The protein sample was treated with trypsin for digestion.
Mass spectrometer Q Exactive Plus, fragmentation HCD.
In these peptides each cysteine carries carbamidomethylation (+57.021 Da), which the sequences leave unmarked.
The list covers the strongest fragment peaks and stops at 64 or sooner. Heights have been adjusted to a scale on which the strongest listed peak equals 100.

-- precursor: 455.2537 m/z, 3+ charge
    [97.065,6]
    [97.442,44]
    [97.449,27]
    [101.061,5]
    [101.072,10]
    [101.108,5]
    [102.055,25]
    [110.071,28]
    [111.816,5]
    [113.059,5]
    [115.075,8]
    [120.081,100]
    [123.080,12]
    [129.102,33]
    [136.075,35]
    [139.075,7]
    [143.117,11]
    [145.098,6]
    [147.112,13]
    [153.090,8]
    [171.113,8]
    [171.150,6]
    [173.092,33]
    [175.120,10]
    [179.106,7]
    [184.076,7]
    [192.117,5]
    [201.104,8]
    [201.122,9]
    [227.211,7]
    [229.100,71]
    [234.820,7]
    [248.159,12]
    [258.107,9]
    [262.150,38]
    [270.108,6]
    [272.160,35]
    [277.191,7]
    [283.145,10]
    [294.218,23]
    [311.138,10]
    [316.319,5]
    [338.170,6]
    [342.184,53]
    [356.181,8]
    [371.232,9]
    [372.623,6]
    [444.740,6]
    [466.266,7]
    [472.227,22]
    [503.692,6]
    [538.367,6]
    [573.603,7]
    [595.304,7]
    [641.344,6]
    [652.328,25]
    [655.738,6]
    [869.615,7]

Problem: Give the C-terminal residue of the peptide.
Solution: The residue is lysine (K).

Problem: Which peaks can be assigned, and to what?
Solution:
147.11 y1 +K
248.16 y2 +T
466.27 y4 +AF
595.30 y5 +E
652.33 y6 +G
173.09 b2 +TA
272.16 b3 +V
371.23 b4 +V
129.10 y1-18
145.10 a2
258.11 internal-GEA
101.11 immonium K
102.06 immonium E
120.08 immonium F

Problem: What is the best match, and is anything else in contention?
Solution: TAVVIDLGEAFTK
Confidence in the match: firm

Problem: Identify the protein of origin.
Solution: Actin-related protein 10 (Actr10, Q9QZB7), residues 14 to 26.

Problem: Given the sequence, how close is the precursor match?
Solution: Computed m/z 455.2538, giving -0.2 ppm error.

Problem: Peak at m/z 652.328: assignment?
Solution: mz=652.328; ion=y6; description=the last 6 residues (GEAFTK), charge 1+